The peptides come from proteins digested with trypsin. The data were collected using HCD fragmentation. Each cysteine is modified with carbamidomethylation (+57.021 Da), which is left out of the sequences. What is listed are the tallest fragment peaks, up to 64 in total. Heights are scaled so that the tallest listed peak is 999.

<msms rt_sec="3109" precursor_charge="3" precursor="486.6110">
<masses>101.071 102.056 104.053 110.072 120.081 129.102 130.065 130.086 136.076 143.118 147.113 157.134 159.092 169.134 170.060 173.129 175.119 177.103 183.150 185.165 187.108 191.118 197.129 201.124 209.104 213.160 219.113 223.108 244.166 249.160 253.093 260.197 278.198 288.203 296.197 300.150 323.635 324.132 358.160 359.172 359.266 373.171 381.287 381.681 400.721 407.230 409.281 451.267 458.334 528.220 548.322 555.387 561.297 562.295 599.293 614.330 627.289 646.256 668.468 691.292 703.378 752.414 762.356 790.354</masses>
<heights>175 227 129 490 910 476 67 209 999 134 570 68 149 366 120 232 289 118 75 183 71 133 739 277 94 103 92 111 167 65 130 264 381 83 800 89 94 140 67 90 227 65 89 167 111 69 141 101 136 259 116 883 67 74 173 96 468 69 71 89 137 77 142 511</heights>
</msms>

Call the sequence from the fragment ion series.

With m/z 486.6110 and charge 3+, the precursor has a neutral mass of 1456.811 Da.

Starting from water plus a proton (19.018), the y series reads from the C-terminus:
y1 147.113: +128.095 = K
y2 260.197: +113.084 = L/I
y3 359.266: +99.069 = V
y4 458.334: +99.068 = V
y5 555.387: +97.053 = P
y6 668.468: +113.081 = L/I
Between the last y ion and the whole peptide (MH+): 789.35 = a gap that this step does not resolve

b ions read from the N-terminal end; the starting point is a proton (1.007):
b(n) 528.220: +527.213 = a gap that this step does not resolve
b(n) 627.289: +99.069 = V
b(n) 790.354: +163.065 = Y

From these steps alone: {527.213}VYLPVVLK. I and L are not distinguished.

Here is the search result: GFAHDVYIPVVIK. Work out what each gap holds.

GFAHD accounts for the 527.213 gap (calc. 527.213).
Calculated mass 1456.808 Da; observed 1456.811 Da.

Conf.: near certain, 99%
Peak identities: 110.07 = H immonium, 120.08 = F immonium, 129.10 = y1-H2O, 130.09 = y1-NH3, 136.08 = Y immonium, 147.11 = y1, 169.13 = internal-PV-CO, 177.10 = a2, 185.17 = internal-VI-CO, 191.12 = internal-FA-CO, 197.13 = internal-PV, 209.10 = internal-AH, 213.16 = internal-VI, 219.11 = internal-FA, 253.09 = internal-HD, 260.20 = y2, 278.20 = y5²⁺, 296.20 = internal-PVV, 324.13 = internal-AHD, 359.27 = y3, 409.28 = internal-IPVV, 458.33 = y4, 528.22 = b5, 555.39 = y5, 599.29 = a6, 627.29 = b6, 668.47 = y6, 762.36 = a7, 790.35 = b7